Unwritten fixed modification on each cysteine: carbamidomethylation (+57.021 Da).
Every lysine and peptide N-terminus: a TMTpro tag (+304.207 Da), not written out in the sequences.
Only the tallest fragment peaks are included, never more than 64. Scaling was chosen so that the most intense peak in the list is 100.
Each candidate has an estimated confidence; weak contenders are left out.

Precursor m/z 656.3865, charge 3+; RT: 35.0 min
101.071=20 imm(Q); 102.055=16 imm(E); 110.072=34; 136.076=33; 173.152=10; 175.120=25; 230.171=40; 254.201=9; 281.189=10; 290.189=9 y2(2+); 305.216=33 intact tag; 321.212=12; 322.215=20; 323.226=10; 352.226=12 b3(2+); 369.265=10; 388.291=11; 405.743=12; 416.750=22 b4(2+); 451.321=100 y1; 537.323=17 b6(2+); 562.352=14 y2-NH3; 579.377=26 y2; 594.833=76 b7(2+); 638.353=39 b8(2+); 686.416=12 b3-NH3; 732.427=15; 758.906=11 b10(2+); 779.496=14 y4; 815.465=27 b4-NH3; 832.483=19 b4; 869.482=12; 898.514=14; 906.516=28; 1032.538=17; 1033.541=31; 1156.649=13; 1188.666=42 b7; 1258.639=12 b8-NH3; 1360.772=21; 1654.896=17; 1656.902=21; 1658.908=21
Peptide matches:
  RIEELQDSLQK, probability 0.99
Mods: only the fixed ones | Error: +1.6 ppm | Matched intensity: 54% | Cleavages seen: 7 of 10

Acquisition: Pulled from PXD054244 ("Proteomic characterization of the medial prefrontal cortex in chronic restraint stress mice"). Organism: Mus musculus. Sample details: material: medial prefrontal cortex. The proteins had been digested by trypsin. Analysis was carried out on Orbitrap Fusion Lumos.